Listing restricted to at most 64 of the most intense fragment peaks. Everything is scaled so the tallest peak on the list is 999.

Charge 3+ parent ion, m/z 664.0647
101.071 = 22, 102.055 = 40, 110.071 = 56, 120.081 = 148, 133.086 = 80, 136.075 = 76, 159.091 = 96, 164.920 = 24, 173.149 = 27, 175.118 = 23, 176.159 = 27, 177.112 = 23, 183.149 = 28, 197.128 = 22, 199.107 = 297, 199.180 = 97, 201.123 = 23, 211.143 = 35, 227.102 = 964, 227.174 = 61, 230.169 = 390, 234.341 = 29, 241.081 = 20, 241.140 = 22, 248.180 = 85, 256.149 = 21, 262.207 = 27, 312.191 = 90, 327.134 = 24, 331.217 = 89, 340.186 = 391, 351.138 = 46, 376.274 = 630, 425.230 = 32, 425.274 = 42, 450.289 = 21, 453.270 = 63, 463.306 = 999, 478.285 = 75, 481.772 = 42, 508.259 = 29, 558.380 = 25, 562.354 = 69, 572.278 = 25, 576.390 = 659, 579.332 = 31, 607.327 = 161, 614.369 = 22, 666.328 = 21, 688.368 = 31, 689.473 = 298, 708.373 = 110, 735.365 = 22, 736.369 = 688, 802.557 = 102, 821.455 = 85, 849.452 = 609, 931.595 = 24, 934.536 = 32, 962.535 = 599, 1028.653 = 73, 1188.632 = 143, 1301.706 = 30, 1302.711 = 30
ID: [TMT6plex]-TFEEILPEIIISK[TMT6plex] (99%)
Molecular formula: C88[13C]8H158N16[15N]2O26 | Precursor error: -4.1 ppm | Intensity explained: 87% | Bond coverage: 12 of 12 | Protein's organism: Mus musculus | Observed mass: 1989.172 Da | Order not fixed by the main ion series: none
Interpreted peaks: y2 (463.306); internal PE (227.102); b4 (736.369); y3 (576.390); y1 (376.274); b5 (849.452); b6 (962.535); internal LPE (340.186); tag ion (230.169); y4 (689.473); internal PE-CO (199.107); b3 (607.327); immonium F (120.081); b8 (1188.632); a4 (708.373); y5 (802.557); internal IL-CO (199.180); b1 (331.217); a5 (821.455); b2 (478.285); y7 (1028.653); internal EILP (453.270); internal IL (227.174); immonium E (102.055); internal LP (211.143); a6 (934.536); a3 (579.332); b9 M+1 (1302.711); b9 (1301.706); internal LP-CO (183.149); y3-H2O (558.380); y6 (931.595); internal IS (201.123); a2 (450.289)

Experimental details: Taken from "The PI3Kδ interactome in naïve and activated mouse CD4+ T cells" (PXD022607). The sample comes from Mus musculus. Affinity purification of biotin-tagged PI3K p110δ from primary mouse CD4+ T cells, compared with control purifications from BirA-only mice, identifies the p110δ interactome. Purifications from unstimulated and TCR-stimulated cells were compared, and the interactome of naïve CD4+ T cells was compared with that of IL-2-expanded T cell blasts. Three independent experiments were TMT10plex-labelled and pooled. The sample: material: CD4+ T cell blasts; extract: streptavidin affinity purification; mixed: p110δ-AviTag vs control pull-down, unstimulated vs TCR-stimulated. The digest was prepared with trypsin. The mass spectrometer used was Q Exactive Plus, with HCD as the fragmentation method.